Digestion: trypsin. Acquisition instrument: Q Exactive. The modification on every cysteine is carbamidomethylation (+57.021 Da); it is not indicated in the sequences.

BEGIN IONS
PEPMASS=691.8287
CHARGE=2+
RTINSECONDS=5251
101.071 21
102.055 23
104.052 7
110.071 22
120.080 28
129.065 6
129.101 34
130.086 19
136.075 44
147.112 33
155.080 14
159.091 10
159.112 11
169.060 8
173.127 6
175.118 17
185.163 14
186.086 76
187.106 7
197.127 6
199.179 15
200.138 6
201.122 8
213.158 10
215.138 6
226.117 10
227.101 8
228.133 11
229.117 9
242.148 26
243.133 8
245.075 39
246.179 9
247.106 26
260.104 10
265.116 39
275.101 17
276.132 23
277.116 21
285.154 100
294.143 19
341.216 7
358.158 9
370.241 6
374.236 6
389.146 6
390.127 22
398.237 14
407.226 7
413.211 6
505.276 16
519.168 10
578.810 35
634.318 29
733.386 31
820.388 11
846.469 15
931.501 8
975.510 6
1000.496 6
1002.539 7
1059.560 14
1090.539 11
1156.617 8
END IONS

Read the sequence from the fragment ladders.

From precursor m/z 691.8287 and charge 2+, the neutral mass comes to 1381.643 Da.

y series, C-terminal residue first, counted from water plus a proton (19.018):
y1 147.112: +128.094 = K
y2 246.179: +99.067 = V
y3 374.236: +128.057 = Q
y4 505.276: +131.040 = M
y5 634.318: +129.042 = E
y6 733.386: +99.068 = V
y7 846.469: +113.083 = L/I
y8 975.510: +129.041 = E
y9 1090.539: +115.029 = D
Intact peptide (MH+) less the final y ion: 292.11 = a gap (could be E + Y, in either order)

What the steps support is (292.11 Da)DELVEMQVK; they leave the rest open. I and L are not distinguished.

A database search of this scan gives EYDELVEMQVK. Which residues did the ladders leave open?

292.11 = EY (calculated 292.106)
Total: 1381.644 Da calculated, 1381.643 Da from the precursor.

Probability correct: 99%
Peak assignments: [(147.112, "y1"), (246.179, "y2"), (374.236, "y3"), (505.276, "y4"), (634.318, "y5"), (733.386, "y6"), (846.469, "y7"), (975.510, "y8"), (1090.539, "y9"), (129.101, "y1-H2O"), (130.086, "y1-NH3"), (275.101, "b2-H2O"), (390.127, "b3-H2O"), (519.168, "b4-H2O"), (102.055, "a1"), (265.116, "a2"), (358.158, "internal-DEL"), (389.146, "internal-EMQ"), (101.071, "immonium Q"), (104.052, "immonium M"), (136.075, "immonium Y")]
Another precursor seems to contribute: LIPGAGATEIELAK/2 at m/z 691.90, with y9 931.501, y10 1002.539, y11 1059.560, y12 1156.617